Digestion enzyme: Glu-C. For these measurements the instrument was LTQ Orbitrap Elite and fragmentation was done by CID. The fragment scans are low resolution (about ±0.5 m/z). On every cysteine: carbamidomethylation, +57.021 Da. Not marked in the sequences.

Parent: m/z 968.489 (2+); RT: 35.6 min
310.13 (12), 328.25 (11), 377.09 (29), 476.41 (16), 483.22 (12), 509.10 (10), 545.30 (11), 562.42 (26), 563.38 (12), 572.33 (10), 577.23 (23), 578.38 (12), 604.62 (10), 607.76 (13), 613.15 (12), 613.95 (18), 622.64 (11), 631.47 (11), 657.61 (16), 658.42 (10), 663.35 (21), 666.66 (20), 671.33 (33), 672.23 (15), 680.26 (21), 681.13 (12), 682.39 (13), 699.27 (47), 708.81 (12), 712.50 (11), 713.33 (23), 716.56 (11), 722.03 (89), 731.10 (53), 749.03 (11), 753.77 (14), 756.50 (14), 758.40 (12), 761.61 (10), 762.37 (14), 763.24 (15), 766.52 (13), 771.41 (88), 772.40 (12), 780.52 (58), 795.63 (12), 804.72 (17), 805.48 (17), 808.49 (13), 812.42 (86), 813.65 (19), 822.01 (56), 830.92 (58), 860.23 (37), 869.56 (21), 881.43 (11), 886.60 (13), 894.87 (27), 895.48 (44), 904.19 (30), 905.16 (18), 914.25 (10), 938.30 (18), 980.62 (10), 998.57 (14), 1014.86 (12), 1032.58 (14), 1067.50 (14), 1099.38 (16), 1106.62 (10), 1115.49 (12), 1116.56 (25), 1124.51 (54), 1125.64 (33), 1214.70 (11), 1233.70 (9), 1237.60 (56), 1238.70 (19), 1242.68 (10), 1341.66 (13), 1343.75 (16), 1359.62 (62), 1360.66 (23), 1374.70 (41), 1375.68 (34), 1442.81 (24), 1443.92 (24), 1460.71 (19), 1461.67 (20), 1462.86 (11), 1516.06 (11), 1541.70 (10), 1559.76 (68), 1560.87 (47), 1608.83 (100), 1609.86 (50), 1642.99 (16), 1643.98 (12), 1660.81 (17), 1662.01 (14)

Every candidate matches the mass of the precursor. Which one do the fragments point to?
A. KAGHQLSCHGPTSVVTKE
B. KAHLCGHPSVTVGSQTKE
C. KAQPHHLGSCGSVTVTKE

C = KAQPHHLGSCGSVTVTKE. The number of matched b and y ions is 17 for A, 10 for B and 28 for C.

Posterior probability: 99%
Labelled peaks: [(377.09, "y3"), (476.41, "y4"), (577.23, "y5"), (1067.50, "y10"), (1124.51, "y11"), (1237.60, "y12"), (1374.70, "y13"), (756.50, "y14++"), (1608.83, "y15"), (328.25, "b3"), (562.42, "b5"), (699.27, "b6"), (812.42, "b7"), (869.56, "b8"), (1116.56, "b10"), (1359.62, "b13"), (1460.71, "b14"), (731.10, "b14++"), (1559.76, "b15"), (780.52, "b15++"), (1660.81, "b16"), (830.92, "b16++"), (310.13, "b3-H2O"), (545.30, "b5-NH3"), (682.39, "b6-NH3"), (1341.66, "b13-H2O"), (1541.70, "b15-H2O"), (563.38, "b5 M+1"), (1125.64, "y11 M+1"), (1238.70, "y12 M+1"), (1360.66, "b13 M+1"), (1375.68, "y13 M+1"), (1461.67, "b14 M+1"), (1560.87, "b15 M+1"), (1609.86, "y15 M+1")]